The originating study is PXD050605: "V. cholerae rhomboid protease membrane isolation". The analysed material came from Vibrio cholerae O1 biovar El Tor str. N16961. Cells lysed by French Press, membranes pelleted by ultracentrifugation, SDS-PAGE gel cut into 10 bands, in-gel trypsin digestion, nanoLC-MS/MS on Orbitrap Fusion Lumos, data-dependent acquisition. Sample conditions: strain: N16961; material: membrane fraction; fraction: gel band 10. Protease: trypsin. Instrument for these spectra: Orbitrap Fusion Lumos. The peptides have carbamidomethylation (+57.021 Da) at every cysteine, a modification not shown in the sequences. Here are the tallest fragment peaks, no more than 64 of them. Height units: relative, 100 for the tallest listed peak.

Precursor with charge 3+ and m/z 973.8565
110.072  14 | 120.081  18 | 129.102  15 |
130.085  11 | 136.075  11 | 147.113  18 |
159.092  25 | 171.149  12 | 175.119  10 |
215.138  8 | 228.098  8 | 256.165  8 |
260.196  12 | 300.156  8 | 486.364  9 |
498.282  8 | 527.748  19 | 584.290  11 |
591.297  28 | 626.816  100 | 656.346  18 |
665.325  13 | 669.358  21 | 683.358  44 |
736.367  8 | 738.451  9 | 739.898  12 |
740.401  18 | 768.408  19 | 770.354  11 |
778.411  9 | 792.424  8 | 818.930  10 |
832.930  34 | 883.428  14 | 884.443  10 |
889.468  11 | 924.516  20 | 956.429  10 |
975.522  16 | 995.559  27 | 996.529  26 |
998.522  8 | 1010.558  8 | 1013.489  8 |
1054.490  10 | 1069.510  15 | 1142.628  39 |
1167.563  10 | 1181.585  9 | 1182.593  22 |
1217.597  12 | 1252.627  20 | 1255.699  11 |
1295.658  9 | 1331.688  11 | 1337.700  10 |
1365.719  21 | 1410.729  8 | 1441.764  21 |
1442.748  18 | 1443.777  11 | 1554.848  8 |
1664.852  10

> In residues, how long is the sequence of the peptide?
Residues: 25.

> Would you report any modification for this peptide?
No, none to report.

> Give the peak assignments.
b10++ (626.816), b11++ (683.358), y10+ (1142.628), b14++ (832.930), b9++ (591.297), y9+ (995.559), immonium W (159.092), b11+ (1365.719), y13+ (1441.764), y8+ (924.516), b10+ (1252.627), b13++ (768.408), immonium F (120.081), y1+ (147.113), b12++ M+1 (740.401), y1-H2O+ (129.102), immonium H (110.072), b12++ (739.898), b21++ (1217.597), a2+ (171.149), y2+ (260.196), immonium Y (136.075), y11+ (1255.699), b7+ (889.468), y1-NH3+ (130.085), b14+ (1664.852), b9+ (1181.585), y4+ (486.364), y6+ (738.451), b6+ (792.424), y24++ (1410.729), internal IGE (300.156), y9++ (498.282), y14+ (1554.848), b17++ (998.522)

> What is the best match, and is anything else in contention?
VVWHNRPYEAIIGEIFAGEHDILIK [0.99]

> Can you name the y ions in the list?
y1, y2, y4, y6, y8, y9, y10, y11, y13, y14 and y24.

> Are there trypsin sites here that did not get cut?
Count: 0.